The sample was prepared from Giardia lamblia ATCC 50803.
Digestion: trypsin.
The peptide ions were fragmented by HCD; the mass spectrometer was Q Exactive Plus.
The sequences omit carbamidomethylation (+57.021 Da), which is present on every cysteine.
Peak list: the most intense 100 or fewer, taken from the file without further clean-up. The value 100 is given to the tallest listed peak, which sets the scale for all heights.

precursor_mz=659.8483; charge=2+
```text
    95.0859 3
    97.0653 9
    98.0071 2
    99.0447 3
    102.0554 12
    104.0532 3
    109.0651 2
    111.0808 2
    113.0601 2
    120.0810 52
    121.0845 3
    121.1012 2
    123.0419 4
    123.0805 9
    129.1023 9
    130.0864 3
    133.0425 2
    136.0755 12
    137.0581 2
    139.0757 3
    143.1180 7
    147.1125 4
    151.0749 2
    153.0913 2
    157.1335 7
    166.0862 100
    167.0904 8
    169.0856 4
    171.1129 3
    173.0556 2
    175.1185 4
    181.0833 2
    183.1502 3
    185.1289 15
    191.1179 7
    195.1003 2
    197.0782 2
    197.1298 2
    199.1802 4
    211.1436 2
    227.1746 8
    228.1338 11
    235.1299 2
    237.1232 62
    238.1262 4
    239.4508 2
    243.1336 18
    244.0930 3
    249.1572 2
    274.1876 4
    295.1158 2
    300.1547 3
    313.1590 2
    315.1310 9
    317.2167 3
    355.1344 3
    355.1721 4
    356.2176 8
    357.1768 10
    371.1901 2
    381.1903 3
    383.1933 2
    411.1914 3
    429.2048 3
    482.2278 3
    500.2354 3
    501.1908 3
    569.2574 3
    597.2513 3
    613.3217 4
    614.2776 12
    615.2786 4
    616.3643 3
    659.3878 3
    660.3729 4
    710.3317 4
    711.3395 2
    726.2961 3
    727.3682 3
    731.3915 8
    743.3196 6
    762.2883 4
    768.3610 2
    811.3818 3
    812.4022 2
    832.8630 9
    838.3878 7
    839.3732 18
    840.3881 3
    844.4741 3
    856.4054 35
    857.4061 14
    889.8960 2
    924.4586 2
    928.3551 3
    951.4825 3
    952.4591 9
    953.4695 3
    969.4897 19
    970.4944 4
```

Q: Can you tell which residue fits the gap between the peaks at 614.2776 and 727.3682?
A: Subtraction gives 113.0906, which matches the residue mass of leucine or isoleucine (L/I) (113.0841).

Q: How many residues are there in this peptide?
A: 12 residues in total.

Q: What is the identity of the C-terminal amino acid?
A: Phenylalanine (F)

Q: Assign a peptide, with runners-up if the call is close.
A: INEAGELELIAF - near certain, 99%

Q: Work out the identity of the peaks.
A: 166.0862 -> y1 | 237.1232 -> y2 | 228.1338 -> b2 | 357.1768 -> b3 | 614.2776 -> b6 | 727.3682 -> b7 | 856.4054 -> b8 | 969.4897 -> b9 | 411.1914 -> b4-NH3 | 597.2513 -> b6-NH3 | 710.3317 -> b7-NH3 | 838.3878 -> b8-H2O | 839.3732 -> b8-NH3 | 951.4825 -> b9-H2O | 952.4591 -> b9-NH3 | 157.1335 -> int(IA-CO) | 185.1289 -> int(IA) | 199.1802 -> int(LI-CO) | 227.1746 -> int(LI) | 243.1336 -> int(EL) | 244.0930 -> int(NE) | 300.1547 -> int(GEL) | 315.1310 -> int(NEA) | 356.2176 -> int(LEL) | 371.1901 -> int(AGEL) | 102.0554 -> E immonium | 120.0810 -> F immonium | 121.0845 -> F immonium M+1 | 167.0904 -> y1 M+1 | 238.1262 -> y2 M+1 | 615.2786 -> b6 M+1 | 711.3395 -> b7-NH3 M+1 | 857.4061 -> b8 M+1 | 953.4695 -> b9-NH3 M+1 | 970.4944 -> b9 M+1

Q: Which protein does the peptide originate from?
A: Thioredoxin (GL50803_003910, A8B5E9, Giardia intestinalis), residues 27 to 38.

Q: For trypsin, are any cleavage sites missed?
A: No, none.

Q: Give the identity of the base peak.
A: The ion observed at m/z 166.0862 is y1. It represents the last residue (F), charge 1+.

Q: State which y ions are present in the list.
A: y1 and y2.